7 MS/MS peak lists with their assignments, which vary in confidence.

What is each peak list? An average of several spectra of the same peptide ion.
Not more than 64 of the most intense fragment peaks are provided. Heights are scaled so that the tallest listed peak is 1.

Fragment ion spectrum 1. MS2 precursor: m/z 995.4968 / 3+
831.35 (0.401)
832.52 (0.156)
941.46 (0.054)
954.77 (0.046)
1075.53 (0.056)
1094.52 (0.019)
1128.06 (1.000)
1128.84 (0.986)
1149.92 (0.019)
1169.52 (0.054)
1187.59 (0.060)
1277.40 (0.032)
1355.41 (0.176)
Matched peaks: 831.35 (y7); 832.52 (y7 13C); 941.46 (y8-H2O); 1169.52 (y10-H2O); 1187.59 (y10); 1355.41 (b21^2)
Potential peptides:
#1 (+304.21)-QAVQSMVQQAMQYIDQTPDIETR (60%)

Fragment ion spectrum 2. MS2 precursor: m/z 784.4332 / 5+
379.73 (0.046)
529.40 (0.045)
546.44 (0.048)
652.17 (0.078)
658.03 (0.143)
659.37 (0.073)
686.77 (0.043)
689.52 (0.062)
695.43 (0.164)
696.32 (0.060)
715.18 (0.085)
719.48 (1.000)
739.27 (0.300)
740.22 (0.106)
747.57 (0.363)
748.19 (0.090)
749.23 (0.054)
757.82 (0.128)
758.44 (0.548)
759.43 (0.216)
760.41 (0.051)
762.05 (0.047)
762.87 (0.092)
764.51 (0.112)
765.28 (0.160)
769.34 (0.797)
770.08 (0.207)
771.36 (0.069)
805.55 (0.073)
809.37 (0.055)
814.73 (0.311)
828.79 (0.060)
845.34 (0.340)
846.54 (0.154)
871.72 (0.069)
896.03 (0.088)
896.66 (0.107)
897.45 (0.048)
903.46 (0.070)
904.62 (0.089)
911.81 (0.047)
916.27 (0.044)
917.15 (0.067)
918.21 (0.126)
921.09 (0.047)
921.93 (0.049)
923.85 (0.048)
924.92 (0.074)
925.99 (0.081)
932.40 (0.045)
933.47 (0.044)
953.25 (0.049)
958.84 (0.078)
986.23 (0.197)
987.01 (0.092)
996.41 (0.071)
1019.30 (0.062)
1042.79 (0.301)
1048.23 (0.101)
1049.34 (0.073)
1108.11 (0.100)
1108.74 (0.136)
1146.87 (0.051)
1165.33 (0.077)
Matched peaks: 757.82 (b11^2); 758.44 (y7); 759.43 (y7 13C); 769.34 (b4); 845.34 (y8); 846.54 (y8 13C); 918.21 (y14^2); 932.40 (y9); 986.23 (b15^2); 1042.79 (b16^2); 1108.11 (b17^2)
Potential peptides:
#1 (+304.21)-IITHPNFNGNTLDNDIMLIK(+304.21)LSSPATLNSR (90%)
Bonds covered: 8 of 29

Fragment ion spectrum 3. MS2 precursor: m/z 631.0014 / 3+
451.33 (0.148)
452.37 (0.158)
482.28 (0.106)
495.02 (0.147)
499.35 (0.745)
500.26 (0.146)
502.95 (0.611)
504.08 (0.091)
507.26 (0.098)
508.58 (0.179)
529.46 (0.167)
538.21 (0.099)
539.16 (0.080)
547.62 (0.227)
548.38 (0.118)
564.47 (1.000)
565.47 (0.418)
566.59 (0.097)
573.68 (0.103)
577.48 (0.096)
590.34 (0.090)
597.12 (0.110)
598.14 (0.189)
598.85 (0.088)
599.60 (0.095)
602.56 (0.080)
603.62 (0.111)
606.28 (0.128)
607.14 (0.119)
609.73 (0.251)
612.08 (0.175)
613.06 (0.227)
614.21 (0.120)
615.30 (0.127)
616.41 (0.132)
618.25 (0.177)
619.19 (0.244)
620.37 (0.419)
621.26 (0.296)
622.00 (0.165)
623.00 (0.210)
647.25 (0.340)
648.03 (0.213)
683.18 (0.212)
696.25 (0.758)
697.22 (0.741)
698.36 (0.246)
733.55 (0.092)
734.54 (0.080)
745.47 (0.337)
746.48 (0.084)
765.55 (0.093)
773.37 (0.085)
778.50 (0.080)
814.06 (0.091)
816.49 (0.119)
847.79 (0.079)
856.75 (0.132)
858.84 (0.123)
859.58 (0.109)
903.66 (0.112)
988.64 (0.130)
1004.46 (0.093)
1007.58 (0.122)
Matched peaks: 452.37 (y9^2); 499.35 (y5); 500.26 (y5 13C); 620.37 (b3); 647.25 (b10^2); 745.47 (y7); 746.48 (y7 13C); 816.49 (y8); 988.64 (b7)
Potential peptides:
#1 (+304.21)-N(+0.98)TVPGDVSAM(+15.99)VPGGIR (90%)
Bonds covered: 6 of 15

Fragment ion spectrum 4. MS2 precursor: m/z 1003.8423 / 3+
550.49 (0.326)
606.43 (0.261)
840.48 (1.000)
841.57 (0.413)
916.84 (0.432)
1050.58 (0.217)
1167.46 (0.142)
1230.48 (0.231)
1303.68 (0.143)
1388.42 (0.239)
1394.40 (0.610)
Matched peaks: 550.49 (y2); 606.43 (b3); 840.48 (b5); 841.57 (b5 13C); 1050.58 (b7); 1230.48 (b19^2)
Potential peptides:
#1 (+304.21)-GLMSFPLDGNNSTDFIEDW(+15.99)VK(+304.21) (60%)

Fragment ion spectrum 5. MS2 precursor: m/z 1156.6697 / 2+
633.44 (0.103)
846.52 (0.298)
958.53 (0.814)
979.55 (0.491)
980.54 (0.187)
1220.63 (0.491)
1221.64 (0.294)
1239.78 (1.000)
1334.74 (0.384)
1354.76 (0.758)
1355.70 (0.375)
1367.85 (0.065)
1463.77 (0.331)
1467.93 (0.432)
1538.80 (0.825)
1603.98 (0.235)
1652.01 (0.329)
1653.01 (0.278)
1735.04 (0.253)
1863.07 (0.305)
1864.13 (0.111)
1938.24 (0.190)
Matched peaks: 633.44 (a4); 958.53 (b7); 979.55 (y6); 980.54 (y6 13C); 1220.63 (b9); 1221.64 (b9 13C); 1239.78 (y8); 1354.76 (y9); 1355.70 (y9 13C); 1467.93 (y10); 1538.80 (y11); 1652.01 (y12); 1653.01 (y12 13C); 1863.07 (y14-NH3); 1864.13 (y14-NH3 13C)
Potential peptides:
#1 (+304.21)-AGEVIALDFIESAIQK(+304.21) (90%)
Bonds covered: 7 of 15

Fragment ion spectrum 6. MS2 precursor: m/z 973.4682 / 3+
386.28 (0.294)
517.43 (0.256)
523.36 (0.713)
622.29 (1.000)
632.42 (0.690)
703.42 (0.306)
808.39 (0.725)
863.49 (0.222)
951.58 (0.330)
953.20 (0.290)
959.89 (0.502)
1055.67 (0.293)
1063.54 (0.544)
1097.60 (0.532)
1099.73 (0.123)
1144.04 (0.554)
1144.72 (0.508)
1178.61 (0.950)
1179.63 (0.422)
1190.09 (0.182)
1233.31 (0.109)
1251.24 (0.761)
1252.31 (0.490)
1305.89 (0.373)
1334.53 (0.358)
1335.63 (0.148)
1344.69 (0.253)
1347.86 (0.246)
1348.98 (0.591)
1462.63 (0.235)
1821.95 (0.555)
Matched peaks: 386.28 (y3); 517.43 (b2); 523.36 (y4); 622.29 (y5); 632.42 (b3); 703.42 (b4); 808.39 (y6); 863.49 (b5); 1063.54 (b7); 1097.60 (y9); 1099.73 (y19-H2O^2); 1144.04 (y20^2); 1178.61 (b8); 1179.63 (b8 13C); 1251.24 (y22^2); 1462.63 (b11); 1821.95 (b14)
Potential peptides:
#1 (+304.21)-IVDAC(+57.02)EAN(+0.98)GVQIMDGTMWVHNPR (95%)
Bonds covered: 13 of 22

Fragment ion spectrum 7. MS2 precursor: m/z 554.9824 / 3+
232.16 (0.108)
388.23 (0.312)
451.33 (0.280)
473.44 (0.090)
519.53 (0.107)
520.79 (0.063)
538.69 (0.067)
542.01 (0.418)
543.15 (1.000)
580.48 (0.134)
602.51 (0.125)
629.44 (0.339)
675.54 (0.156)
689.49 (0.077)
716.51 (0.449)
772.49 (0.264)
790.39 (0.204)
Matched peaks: 232.16 (y2); 388.23 (y4); 602.51 (b3); 629.44 (b10-H2O^2); 675.54 (y7); 716.51 (b12^2); 790.39 (y8)
Potential peptides:
#1 (+304.21)-IAIASLDGTEVGGR (90%)
Bonds covered: 5 of 13

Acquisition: The specimen is from Arabidopsis thaliana. Fragmentation = CID. Fragment tolerance: 0.5 m/z.